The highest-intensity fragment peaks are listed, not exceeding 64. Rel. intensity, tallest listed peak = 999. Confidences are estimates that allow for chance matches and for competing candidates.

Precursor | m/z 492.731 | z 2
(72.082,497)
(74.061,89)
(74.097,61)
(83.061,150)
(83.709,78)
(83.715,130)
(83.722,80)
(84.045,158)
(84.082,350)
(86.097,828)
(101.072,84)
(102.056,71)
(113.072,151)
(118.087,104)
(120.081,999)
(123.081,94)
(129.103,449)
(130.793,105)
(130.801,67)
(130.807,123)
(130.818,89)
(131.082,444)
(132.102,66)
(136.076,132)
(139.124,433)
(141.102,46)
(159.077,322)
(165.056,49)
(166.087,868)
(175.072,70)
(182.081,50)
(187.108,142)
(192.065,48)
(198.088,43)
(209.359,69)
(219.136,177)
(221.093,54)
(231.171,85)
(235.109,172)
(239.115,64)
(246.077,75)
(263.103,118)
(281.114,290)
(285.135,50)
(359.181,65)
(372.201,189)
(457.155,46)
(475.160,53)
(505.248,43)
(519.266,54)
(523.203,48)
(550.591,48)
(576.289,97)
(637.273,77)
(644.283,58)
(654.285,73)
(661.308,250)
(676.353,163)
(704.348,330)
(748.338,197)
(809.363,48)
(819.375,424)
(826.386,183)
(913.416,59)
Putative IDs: {"ASGRFGQDF": 0.99}
Formula: C43H61N13O14
Monoisotopic mass: 983.4461 Da
Bond coverage: 7 of 8
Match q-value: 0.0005
Protein: Talin-1 (TLN1, Q9Y490)
Species: Homo sapiens
Identified fragments:
ion	m/z
immonium F	120.081
y1	166.087
a2	131.082
b8	819.375
b7	704.348
b2	159.077
y2	281.114
b4	372.201
y7	826.386
a7	676.353
immonium Q-NH3	84.045
y2-H2O	263.103
b6	576.289
immonium Q	101.072
y8	913.416
b5	519.266
y7-NH3	809.363
b3-H2O	198.088

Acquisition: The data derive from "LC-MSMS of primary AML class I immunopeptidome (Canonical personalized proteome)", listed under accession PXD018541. Organism: Homo sapiens. Experimental condition: material: leukemic blasts; clinical group: acute myeloid leukemia; extract: MHC class I peptides. The peptides were analyzed without enzymatic digestion. Spectrometer: Q Exactive HF.